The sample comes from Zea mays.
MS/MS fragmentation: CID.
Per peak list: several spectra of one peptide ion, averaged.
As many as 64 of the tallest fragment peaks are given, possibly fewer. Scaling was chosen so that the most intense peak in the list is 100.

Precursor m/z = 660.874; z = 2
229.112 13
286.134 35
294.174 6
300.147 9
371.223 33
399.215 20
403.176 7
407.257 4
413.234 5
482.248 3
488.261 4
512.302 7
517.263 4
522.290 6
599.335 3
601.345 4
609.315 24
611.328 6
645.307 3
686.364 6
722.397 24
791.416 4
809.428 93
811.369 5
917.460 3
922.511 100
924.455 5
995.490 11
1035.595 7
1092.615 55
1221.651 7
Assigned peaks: 294.17 [y2+] | 407.26 [y3+] | 522.29 [y4+] | 609.32 [y5+] | 722.40 [y6+] | 809.43 [y7+] | 922.51 [y8+] | 1035.60 [y9+] | 1092.62 [y10+] | 1221.65 [y11+] | 611.33 [y11++] | 229.11 [b2+] | 286.13 [b3+] | 399.22 [b4+] | 512.30 [b5+] | 599.34 [b6+] | 791.42 [y7-H2O+] | 371.22 [a4+] | 300.15 [internal-EGI] | 403.18 [internal-SLSD] | 413.23 [internal-EGII]
Top hit: VEGIISLSDIFK 0.99
Modified residues: none
Elemental formula: C61H101N13O19
Calculated monoisotopic mass: 1319.7337 Da
Matched intensity: 90%
Backbone bonds with an ion: 10 of 11
Residues the ladder does not order: F11-K12